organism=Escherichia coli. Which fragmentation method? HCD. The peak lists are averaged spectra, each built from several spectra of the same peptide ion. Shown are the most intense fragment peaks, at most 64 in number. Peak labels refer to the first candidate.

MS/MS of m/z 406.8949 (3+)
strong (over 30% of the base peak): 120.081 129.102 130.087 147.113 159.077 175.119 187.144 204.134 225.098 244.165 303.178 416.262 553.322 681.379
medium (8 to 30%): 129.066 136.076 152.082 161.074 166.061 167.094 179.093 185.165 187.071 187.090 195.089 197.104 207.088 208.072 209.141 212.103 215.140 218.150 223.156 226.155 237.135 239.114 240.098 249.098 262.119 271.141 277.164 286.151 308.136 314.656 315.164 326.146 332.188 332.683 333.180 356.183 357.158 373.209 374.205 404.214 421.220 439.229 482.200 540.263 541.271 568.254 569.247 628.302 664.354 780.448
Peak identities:
225.10 → b2+
416.26 → y3+
553.32 → y4+
175.12 → y1+
303.18 → y2+
681.38 → y5+
780.45 → y6+
197.10 → a2+
664.35 → y5-NH3+
277.16 → y4++
326.15 → b3+
286.15 → y2-NH3+
207.09 → b2-H2O+
308.14 → b3-H2O+
421.22 → b4-H2O+
332.68 → y5-NH3++
439.23 → b4+
Best match: SHTLVQHIQR
Confidence: 0.99
Modifications: none | Calculated mass: 1217.6629 Da | Share of listed intensity explained: 32% | Backbone bonds with an ion: 8 of 9 | Source protein: Glucose-1-phosphate adenylyltransferase (glgC, P0A6V1) | Location: 77-86 | Order not shown by the fragments: S1-H2